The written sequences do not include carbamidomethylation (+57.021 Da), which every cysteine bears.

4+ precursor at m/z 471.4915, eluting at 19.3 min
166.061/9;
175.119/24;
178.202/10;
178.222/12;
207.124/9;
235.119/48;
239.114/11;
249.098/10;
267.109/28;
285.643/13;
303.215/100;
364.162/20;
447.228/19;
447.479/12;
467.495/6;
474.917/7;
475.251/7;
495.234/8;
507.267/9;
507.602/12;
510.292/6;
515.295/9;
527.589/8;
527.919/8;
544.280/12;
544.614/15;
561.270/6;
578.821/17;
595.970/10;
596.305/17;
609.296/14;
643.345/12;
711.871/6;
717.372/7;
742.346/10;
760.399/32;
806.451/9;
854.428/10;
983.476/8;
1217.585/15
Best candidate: PHEPHEHGRPPPPDKR (99%)
Modifications: none; Elemental formula: C82H123N29O23; Calculated mass: 1881.9347 Da; Neutral mass: 1881.937 Da; Termini: one end was not made by the enzyme
Interpreted peaks:
* 303.215 = y2
* 235.119 = b2
* 760.399 = y13^2
* 267.109 = internal-HE
* 175.119 = y1
* 364.162 = b3
* 447.228 = y15^4
* 578.821 = y10^2
* 596.305 = y15^3 M+1
* 447.479 = y15^4 M+1
* 507.602 = y13^3 M+1
* 643.345 = y11^2
* 239.114 = internal-HE-28
* 249.098 = internal-HE-18
* 595.970 = y15^3
* 507.267 = y13^3
* 806.451 = y7
* 207.124 = a2
* 515.295 = y4
* 527.919 = b14^3 M+1
* 527.589 = b14^3
* 475.251 = y12^3 M+1
* 474.917 = y12^3
* 510.292 = y9^2
* 711.871 = y12^2

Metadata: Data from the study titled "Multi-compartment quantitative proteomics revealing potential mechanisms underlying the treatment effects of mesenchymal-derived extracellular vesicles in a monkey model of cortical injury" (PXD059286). The sample was taken from Macaca mulatta. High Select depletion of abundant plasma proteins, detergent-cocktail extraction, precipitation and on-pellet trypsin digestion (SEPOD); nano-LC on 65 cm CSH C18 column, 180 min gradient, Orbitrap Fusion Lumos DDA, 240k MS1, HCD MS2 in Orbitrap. Conditions of this sample: material: depleted plasma; health: cortical injury of primary motor cortex; time: 14 days after injury (before second infusion). Digestion of the proteins employed trypsin. The peptide ions were fragmented by HCD; the mass spectrometer was Orbitrap Fusion Lumos.